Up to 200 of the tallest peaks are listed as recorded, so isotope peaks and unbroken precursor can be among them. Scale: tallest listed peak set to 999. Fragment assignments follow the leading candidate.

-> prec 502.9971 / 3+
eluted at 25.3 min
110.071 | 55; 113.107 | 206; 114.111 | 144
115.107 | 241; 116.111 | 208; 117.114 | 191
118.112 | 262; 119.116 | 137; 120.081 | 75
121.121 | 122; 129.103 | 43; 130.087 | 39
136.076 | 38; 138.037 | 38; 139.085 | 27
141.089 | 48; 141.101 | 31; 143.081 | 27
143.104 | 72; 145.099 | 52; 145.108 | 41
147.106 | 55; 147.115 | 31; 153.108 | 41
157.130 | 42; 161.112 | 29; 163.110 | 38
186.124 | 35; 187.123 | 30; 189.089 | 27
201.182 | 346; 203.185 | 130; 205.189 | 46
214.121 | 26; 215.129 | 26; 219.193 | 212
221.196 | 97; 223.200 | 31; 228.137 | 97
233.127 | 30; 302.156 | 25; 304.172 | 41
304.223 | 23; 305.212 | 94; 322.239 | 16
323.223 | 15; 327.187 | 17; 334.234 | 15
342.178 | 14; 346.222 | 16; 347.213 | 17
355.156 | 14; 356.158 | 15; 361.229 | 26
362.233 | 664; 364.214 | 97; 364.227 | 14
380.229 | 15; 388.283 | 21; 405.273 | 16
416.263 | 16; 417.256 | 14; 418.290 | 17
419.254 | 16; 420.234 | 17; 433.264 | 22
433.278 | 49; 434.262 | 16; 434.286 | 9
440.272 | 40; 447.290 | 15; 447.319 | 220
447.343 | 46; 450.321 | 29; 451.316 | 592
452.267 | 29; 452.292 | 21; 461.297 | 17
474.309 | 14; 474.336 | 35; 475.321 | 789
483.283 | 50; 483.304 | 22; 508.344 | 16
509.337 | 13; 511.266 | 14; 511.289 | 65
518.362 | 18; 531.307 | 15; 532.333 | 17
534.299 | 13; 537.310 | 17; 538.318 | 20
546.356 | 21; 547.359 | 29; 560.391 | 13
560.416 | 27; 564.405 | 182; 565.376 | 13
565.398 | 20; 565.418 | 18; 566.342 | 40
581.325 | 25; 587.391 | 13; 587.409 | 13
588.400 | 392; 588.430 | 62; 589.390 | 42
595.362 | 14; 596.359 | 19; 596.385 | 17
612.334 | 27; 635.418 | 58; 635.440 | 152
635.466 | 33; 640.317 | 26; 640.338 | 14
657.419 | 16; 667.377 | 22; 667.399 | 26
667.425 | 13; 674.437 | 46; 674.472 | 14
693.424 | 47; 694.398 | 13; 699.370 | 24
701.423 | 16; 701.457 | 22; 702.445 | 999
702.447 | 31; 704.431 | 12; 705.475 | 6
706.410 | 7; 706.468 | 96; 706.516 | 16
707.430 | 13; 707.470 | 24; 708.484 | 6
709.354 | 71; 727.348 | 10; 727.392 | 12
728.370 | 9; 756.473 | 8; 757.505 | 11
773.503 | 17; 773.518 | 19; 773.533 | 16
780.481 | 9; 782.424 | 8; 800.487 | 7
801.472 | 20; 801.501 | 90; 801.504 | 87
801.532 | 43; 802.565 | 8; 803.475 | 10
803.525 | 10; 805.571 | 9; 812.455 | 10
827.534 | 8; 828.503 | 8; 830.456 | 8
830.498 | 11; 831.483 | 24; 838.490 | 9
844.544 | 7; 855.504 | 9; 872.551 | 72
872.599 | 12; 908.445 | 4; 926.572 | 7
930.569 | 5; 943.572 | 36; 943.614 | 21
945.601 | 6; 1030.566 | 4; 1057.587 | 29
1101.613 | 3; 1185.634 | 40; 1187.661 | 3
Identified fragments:
| m/z | ion |
|---|---|
| 702.445 | b4 |
| 475.321 | b2 |
| 362.233 | b1 |
| 451.316 | y1 |
| 588.400 | b3 |
| 118.112 | reporter |
| 115.107 | reporter |
| 447.319 | a2 |
| 116.111 | reporter |
| 113.107 | reporter |
| 117.114 | reporter |
| 564.405 | y2 |
| 635.440 | y3 |
| 114.111 | reporter |
| 119.116 | reporter |
| 121.121 | reporter |
| 706.468 | y4 |
| 305.212 | intact tag |
| 801.504 | b5 |
| 872.551 | b6 |
| 943.572 | b7 |
| 143.081 | int(AA) |
| 560.416 | a3 |
| 707.470 | y4 13C |
| 773.518 | a5 |
| 334.234 | a1 |
| 926.572 | b7-NH3 |
Peptide matches:
#1 [+304.2054]-GILNVAAIK[+304.2054]	secure
Modifications: an iTRAQ 8-plex tag on the N-terminus and an iTRAQ 8-plex tag on K9; Formula: C55[13C]14H123N17[15N]2O17; Calculated mass: 1505.9755 Da; Error: -4.0 ppm; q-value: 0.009; Order not shown by the fragments: none

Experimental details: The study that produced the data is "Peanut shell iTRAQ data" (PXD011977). The origin of the sample is Arachis hypogaea. Sample details: run type: fraction series; material: shell; extract: high-pH reversed-phase peptide fraction; itraq channels: mixed treatment conditions. The peptides result from digestion with trypsin. Instrument: TripleTOF 5600.